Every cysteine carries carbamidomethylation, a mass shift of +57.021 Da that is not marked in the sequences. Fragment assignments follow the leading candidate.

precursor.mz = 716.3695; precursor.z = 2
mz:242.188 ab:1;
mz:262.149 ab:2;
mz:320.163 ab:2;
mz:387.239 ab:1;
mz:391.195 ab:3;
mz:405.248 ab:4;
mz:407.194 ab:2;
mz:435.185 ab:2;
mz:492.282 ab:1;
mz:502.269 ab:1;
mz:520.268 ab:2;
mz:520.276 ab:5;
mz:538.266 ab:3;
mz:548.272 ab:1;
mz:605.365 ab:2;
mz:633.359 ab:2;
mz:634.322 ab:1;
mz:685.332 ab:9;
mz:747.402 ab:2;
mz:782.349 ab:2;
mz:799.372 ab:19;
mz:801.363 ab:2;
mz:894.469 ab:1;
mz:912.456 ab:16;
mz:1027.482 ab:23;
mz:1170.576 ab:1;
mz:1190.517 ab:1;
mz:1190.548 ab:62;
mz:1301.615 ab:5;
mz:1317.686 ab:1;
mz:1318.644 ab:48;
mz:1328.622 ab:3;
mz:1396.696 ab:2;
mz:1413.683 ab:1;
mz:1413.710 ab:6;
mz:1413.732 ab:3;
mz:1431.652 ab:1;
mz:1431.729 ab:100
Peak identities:
m/z 262.15: y2
m/z 391.20: y3
m/z 538.27: y4
m/z 685.33: y5
m/z 799.37: y6
m/z 912.46: y7
m/z 1027.48: y8
m/z 1190.55: y9
m/z 1318.64: y10
m/z 242.19: b2
m/z 405.25: b3
m/z 520.28: b4
m/z 633.36: b5
m/z 747.40: b6
m/z 894.47: b7
m/z 1170.58: b9
m/z 782.35: y6-NH3
m/z 1301.62: y10-NH3
m/z 387.24: b3-H2O
m/z 502.27: b4-H2O
m/z 492.28: a4
m/z 605.37: a5
m/z 1431.73: prec
m/z 407.19: int KYN[Deamidated]
Likeliest peptide: IKYN[Deamidated]INFFESR (confident)
Molecular formula: C67H98N16O19; Theoretical neutral mass: 1430.7194 Da; Bonds covered: 9 of 10; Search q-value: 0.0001

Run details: Sample origin: Chryseobacterium nematophagum. Enzyme used for proteolysis: trypsin. MS used: timsTOF HT.